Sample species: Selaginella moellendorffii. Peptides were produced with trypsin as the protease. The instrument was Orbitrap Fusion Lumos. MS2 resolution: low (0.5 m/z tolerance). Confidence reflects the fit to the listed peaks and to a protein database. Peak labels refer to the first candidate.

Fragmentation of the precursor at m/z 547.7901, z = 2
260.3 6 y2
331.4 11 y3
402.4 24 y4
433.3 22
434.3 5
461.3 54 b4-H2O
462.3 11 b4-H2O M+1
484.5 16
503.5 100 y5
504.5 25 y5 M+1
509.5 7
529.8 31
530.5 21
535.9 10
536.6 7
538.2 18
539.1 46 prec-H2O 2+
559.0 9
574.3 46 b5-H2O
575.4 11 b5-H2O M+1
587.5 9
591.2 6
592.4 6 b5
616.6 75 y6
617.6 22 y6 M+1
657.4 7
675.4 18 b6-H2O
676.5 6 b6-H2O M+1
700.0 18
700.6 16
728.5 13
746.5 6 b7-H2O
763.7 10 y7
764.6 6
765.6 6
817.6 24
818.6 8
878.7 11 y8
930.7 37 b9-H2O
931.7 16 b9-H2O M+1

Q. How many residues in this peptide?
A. 10 residues.

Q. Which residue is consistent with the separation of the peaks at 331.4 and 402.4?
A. Spacing 71.0 -> alanine (A), residue mass 71.0.

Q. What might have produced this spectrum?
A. ESDFLTAAIK, probability 99%

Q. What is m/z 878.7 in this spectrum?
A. Peak at m/z 878.7, assigned y8: the last 8 residues (DFLTAAIK), charge 1+.

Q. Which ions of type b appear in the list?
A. b5.